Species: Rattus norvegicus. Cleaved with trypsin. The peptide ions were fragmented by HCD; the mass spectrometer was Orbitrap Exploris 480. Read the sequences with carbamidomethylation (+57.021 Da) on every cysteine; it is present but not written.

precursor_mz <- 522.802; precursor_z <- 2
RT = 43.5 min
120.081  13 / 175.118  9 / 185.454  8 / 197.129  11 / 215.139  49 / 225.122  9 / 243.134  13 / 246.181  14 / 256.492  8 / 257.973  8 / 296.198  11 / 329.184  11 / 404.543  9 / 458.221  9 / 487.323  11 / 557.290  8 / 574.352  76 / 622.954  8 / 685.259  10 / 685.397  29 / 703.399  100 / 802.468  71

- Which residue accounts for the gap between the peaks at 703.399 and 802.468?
  The gap amounts to 99.069; the matching residue is valine (V) at residue mass 99.068.

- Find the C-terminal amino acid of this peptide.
  Lysine, symbol K.

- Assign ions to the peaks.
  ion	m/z
y2 +VK	246.181
y4 +LQ	487.323
y5 +S	574.352
y6 +E	703.399
y7 +V	802.468
b2 +EL	243.134
b2-H2O	225.122
a2	215.139
int(SLQ)	329.184
int(ESLQ)	458.221

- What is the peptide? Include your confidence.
  * ELVESLQVK | 99%

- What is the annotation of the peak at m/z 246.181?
  What appears at m/z 246.181 is y2, namely the last 2 residues (VK), charge 1+.

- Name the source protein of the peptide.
  Spermatogenesis-associated protein 2 (Spata2, Q66HP6), residues 145 to 153.